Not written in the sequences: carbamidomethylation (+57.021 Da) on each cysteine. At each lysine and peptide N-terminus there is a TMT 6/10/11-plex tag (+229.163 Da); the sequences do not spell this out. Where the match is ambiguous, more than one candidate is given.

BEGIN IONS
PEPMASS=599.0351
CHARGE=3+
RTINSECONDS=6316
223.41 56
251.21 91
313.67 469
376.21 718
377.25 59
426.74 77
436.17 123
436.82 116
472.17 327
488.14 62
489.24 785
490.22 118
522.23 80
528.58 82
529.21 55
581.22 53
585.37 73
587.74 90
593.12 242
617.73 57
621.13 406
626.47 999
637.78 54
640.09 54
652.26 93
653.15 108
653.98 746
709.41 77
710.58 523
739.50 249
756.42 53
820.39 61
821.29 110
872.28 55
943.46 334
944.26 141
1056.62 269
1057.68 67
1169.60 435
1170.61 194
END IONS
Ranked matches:
  YEVPPGALLHLK - very strong
Monoisotopic mass: 1794.0809 Da
Matched intensity: 83%
Source protein: Receptor-type tyrosine-protein phosphatase N2 (Ptprn2, P80560)
Position in protein: 71-82
Species: Mus musculus
Observed mass: 1794.083 Da
Peak labels: 313.67: y_3(2+), 376.21: y_1, 377.25: y_1 13C, 426.74: y_5(2+), 436.82: b_6(2+), 472.17: b_7(2+), 489.24: y_2, 490.22: y_2 13C, 522.23: b_2, 528.58: b_8(2+), 585.37: b_9(2+), 587.74: y_9(2+), 593.12: precursor-H2O(3+), 626.47: y_3, 653.98: b_10(2+), 710.58: b_11(2+), 739.50: y_4, 872.28: b_6, 943.46: b_7, 944.26: b_7 13C, 1056.62: b_8, 1057.68: b_8 13C, 1169.60: b_9, 1170.61: b_9 13C

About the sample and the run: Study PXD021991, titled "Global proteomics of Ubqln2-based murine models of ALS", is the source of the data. The study's record names Homo sapiens and Mus musculus. Sample details: material: hippocampus; tmt channels: Ubqln2 knockout and wild type littermates mixed; method: TMT10-plex SPS-MS3, Orbitrap Fusion; fraction: 2. Proteins were cut into peptides with trypsin. The spectra were recorded with CID fragmentation. Low-resolution MS/MS; allow 0.5 m/z on fragment masses.